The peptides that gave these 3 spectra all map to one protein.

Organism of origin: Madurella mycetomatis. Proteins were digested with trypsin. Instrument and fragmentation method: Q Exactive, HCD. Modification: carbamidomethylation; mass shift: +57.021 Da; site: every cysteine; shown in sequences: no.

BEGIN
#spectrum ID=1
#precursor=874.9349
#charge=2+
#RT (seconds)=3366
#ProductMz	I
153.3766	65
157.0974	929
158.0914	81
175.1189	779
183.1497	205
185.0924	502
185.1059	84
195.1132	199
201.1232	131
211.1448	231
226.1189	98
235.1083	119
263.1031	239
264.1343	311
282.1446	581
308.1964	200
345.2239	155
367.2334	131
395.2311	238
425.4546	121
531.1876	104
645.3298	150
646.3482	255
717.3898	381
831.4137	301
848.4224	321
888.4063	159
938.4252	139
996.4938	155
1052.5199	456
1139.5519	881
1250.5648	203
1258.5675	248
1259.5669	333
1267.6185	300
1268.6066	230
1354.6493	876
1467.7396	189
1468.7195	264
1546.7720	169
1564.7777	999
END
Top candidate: SPPLSQSGFMAGSLVDR (secure)
Explained peaks: 157.0974 -> a2 | 158.0914 -> y1-17 | 175.1189 -> y1 | 183.1497 -> internal PL-28 | 185.0924 -> b2 | 195.1132 -> internal PP | 201.1232 -> internal LS | 211.1448 -> internal PL | 264.1343 -> b3-18 | 282.1446 -> b3 | 308.1964 -> internal PPL | 367.2334 -> a4 | 395.2311 -> b4 | 646.3482 -> y6 | 717.3898 -> y7 | 831.4137 -> y16^2 | 848.4224 -> y8 | 1052.5199 -> y10 | 1139.5519 -> y11 | 1250.5648 -> y12-17 | 1267.6185 -> y12 | 1354.6493 -> y13 | 1467.7396 -> y14 | 1546.7720 -> y15-18 | 1564.7777 -> y15

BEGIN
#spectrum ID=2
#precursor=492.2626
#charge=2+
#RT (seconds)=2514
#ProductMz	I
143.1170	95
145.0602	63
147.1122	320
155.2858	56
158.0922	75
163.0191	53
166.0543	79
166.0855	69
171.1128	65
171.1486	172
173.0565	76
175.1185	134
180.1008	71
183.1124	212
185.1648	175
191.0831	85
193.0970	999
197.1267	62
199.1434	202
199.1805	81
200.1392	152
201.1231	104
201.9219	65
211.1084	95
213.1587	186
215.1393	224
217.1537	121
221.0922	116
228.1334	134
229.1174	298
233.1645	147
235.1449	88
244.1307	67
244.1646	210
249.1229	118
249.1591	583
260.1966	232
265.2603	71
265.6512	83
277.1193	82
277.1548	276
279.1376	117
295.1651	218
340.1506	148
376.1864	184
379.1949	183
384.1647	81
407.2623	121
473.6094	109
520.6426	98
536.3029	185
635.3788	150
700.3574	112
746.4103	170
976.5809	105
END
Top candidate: GYQVEFLK (secure)
Explained peaks: 147.1122 -> y1 | 193.0970 -> a2 | 221.0922 -> b2 | 260.1966 -> y2 | 376.1864 -> internal VEF | 407.2623 -> y3 | 536.3029 -> y4 | 635.3788 -> y5 | 746.4103 -> y6-17

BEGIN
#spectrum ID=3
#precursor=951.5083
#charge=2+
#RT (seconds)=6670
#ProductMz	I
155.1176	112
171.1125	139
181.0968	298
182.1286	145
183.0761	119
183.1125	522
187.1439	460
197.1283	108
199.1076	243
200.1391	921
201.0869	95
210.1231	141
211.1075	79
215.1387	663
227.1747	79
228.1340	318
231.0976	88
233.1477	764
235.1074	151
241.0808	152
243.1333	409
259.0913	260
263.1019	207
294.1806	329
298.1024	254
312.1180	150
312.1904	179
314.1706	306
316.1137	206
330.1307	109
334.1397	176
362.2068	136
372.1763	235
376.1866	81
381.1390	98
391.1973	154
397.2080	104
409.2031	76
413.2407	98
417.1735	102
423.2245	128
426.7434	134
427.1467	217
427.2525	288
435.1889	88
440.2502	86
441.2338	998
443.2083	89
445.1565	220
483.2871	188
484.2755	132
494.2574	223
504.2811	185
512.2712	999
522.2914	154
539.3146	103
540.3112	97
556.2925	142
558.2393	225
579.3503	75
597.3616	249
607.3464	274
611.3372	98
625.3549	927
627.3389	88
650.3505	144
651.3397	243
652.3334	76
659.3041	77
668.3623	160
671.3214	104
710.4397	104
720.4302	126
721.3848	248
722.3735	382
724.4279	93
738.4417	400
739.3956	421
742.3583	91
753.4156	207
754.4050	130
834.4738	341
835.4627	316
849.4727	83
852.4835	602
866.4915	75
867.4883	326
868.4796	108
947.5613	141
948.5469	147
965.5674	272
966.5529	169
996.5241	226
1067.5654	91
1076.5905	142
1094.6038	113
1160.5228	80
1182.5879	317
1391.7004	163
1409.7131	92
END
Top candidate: QVPTLEALLEEADFITL (secure)
Explained peaks: 200.1391 -> a2 | 210.1231 -> b2-18 | 211.1075 -> b2-17 | 215.1387 -> y2-18 | 228.1340 -> b2 | 233.1477 -> y2 | 294.1806 -> internal PTL-18 | 298.1024 -> internal EAD-18 | 312.1180 -> internal EEA-18 | 312.1904 -> internal PTL | 314.1706 -> internal LEA | 316.1137 -> internal EAD | 330.1307 -> internal EEA | 334.1397 -> internal ADF | 362.2068 -> internal FIT | 372.1763 -> internal LEE | 376.1866 -> internal DFI | 409.2031 -> b4-17 | 427.2525 -> internal LEAL | 441.2338 -> internal PTLE | 445.1565 -> internal EEAD | 512.2712 -> internal PTLEA | 522.2914 -> b5-17 | 539.3146 -> b5 | 625.3549 -> internal PTLEAL | 650.3505 -> b6-18 | 651.3397 -> b6-17 | 668.3623 -> b6 | 721.3848 -> b7-18 | 722.3735 -> b7-17 | 739.3956 -> b7 | 834.4738 -> b8-18 | 835.4627 -> b8-17 | 852.4835 -> b8 | 947.5613 -> b9-18 | 948.5469 -> b9-17 | 965.5674 -> b9 | 1076.5905 -> b10-18 | 1094.6038 -> b10 | 1391.7004 -> b13-18 | 1409.7131 -> b13

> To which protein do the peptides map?
2-oxoglutarate reductase (MMYC01_200719, A0A175WFT1).

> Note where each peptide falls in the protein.
SPPLSQSGFMAGSLVDR (30-46), GYQVEFLK (81-88), QVPTLEALLEEADFITL (242-258).

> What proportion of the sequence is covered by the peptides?
42 of 472 amino acid residues (9%).